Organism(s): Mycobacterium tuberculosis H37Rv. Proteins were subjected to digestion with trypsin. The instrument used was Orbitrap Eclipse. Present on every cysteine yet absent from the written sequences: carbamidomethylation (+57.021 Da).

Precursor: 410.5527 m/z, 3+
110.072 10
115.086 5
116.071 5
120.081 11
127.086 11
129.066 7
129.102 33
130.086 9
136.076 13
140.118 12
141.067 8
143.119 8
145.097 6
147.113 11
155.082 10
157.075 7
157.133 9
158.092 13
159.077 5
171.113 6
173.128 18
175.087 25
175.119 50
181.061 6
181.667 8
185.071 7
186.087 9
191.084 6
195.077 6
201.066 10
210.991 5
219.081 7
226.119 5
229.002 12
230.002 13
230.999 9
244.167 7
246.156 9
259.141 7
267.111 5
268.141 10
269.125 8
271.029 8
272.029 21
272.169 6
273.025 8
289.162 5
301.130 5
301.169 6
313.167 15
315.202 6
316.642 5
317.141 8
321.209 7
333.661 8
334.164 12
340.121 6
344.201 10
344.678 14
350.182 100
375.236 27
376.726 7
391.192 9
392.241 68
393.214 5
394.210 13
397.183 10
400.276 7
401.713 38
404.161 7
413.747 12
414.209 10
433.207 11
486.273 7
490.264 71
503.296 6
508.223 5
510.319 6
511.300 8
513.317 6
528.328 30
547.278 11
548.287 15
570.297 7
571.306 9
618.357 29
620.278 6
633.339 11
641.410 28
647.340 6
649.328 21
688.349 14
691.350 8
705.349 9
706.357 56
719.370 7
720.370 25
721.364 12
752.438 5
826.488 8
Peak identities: y1 (147.113) | y2 (244.167) | y4 (528.328) | y5 (641.410) | y5++ (321.209) | y7 (826.488) | y7++ (413.747) | b2 (219.081) | b4 (404.161) | y1-H2O (129.102) | y1-NH3 (130.086) | y4-H2O (510.319) | y4-NH3 (511.300) | y6-NH3 (752.438) | y6-NH3++ (376.726) | b2-CH4SO (155.082) | b2-H2O (201.066) | b3-CH4SO (269.125) | b5-CH4SO (397.183) | a2 (191.084)
Putative IDs:
1. M[Oxidation]ANAGQLQRPK (confidence 90%)
Monoisotopic mass: 1228.6346 Da; Intensity explained: 17%; Cleavages seen: 6 of 10; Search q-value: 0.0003